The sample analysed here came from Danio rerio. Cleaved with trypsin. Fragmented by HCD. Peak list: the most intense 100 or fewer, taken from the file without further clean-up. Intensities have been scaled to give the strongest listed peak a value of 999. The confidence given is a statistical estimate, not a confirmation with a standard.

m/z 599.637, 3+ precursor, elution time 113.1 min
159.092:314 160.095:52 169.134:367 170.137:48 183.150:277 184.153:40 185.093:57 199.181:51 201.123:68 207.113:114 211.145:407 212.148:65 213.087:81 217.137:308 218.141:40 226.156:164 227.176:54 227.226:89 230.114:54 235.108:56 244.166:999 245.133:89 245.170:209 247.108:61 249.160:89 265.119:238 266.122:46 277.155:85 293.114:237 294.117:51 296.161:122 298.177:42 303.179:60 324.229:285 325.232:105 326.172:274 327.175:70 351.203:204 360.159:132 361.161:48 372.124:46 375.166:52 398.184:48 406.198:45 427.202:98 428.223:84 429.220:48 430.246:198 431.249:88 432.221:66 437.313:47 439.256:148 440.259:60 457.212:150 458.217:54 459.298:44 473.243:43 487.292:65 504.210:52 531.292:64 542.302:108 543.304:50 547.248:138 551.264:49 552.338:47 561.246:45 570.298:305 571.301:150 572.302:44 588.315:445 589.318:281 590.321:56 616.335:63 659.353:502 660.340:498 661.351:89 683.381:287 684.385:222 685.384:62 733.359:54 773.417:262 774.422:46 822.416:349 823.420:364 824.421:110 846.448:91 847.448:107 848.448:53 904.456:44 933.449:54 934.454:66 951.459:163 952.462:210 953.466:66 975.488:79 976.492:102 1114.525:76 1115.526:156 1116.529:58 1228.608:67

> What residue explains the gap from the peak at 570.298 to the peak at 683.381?
The observed gap, 113.083, agrees with the residue mass of leucine or isoleucine (L/I), 113.084.

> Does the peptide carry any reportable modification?
No, none to report.

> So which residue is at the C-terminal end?
Residue: lysine (K).

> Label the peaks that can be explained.
y2 = 244.166, y6 = 659.353, y5 = 588.315, y7 isotope = 823.420, y7 = 822.416, imm(W) = 159.092, a2 = 217.137, b5 = 570.298, b6 = 683.381, internal-PLL = 324.229, y5 isotope = 589.318, internal-DPL = 326.172, b6 isotope = 684.385, y2 isotope = 245.170, y3 = 430.246, y2-H2O = 226.156, y8 = 951.459, b4 = 457.212, b5 isotope = 571.301, internal-DPLL = 439.256, b3 = 360.159, y3-NH3 2+ = 207.113, y7 2nd isotope = 824.421, a5 = 542.302, internal-PLL isotope = 325.232, b7 = 846.448, b2 = 245.133, y3 isotope = 431.249, b8 = 975.488, y9 = 1114.525, internal-DPL isotope = 327.175, internal-PLLY = 487.292, y4 = 531.292, internal-PLLYE = 616.335, b6 2nd isotope = 685.384, internal-DPLL isotope = 440.259, y5 2nd isotope = 590.321, b4 isotope = 458.217, internal-AGT = 230.114, y8-H2O = 933.449, imm(W) isotope = 160.095, a5 isotope = 543.304, a4 = 429.220, b3 isotope = 361.161, internal-LYE = 406.198, b5 2nd isotope = 572.302, a2 isotope = 218.141

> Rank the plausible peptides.
#1 LMDPLLYEYAGTWPK [confident, 99%]

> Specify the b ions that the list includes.
b2, b3, b4, b5, b6, b7 and b8.

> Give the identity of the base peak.
What appears at m/z 244.166 is y2, namely the last 2 residues (PK), charge 1+.